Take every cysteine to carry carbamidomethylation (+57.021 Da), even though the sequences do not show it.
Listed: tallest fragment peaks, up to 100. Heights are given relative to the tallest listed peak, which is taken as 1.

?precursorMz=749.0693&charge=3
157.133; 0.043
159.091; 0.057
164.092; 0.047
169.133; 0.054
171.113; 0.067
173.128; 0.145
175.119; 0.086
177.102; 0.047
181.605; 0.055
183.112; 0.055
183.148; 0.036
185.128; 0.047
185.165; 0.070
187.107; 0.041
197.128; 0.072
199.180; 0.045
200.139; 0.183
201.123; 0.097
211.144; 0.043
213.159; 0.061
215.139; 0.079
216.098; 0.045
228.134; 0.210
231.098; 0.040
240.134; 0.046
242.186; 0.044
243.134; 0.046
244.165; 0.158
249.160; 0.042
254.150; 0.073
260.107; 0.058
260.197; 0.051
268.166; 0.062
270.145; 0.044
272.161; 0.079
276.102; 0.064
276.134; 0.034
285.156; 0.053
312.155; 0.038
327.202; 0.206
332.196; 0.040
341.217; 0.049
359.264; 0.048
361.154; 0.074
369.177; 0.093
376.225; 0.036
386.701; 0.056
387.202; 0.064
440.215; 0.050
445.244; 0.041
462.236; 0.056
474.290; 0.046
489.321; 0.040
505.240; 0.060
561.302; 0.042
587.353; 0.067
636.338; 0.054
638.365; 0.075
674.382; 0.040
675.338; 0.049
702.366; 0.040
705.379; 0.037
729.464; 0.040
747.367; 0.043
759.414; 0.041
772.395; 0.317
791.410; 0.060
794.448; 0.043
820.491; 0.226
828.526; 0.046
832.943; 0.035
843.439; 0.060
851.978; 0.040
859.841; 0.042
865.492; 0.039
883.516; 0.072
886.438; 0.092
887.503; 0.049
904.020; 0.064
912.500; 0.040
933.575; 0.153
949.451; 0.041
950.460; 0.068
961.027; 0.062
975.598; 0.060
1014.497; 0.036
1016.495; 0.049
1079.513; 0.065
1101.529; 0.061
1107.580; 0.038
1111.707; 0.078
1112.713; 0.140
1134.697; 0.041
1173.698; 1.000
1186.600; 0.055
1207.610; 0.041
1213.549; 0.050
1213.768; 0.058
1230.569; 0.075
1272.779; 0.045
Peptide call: LKDAGFDMAYTVLGQYLVLK 90%
Molecular formula: C105H165N23O29S | Calculated mass: 2244.1864 Da | Mass error: -0.2 ppm | Order not fixed by the main ion series: L1-K2, D3-D7, M8-A9, Y10-T11, G14-L17, L19-K20
Peaks accounted for: 242.186 b2+, 260.197 y2+, 359.264 y3+, 747.367 b7+, 820.491 y7+, 933.575 y8+, 949.451 b9+, 1213.549 b11+

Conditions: The sample is from Drosophila melanogaster. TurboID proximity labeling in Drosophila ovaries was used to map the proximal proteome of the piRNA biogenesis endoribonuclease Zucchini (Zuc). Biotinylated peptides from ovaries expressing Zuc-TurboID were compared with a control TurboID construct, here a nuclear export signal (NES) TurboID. Recorded for this sample: material: ovary; genotype: transgenic Zucchini-TurboID; treatment: bait: Zucchini-TurboID; extract: streptavidin-enriched biotinylated peptides. The proteins were cleaved with trypsin. Instrument used: Orbitrap Eclipse. Fragmentation used: HCD.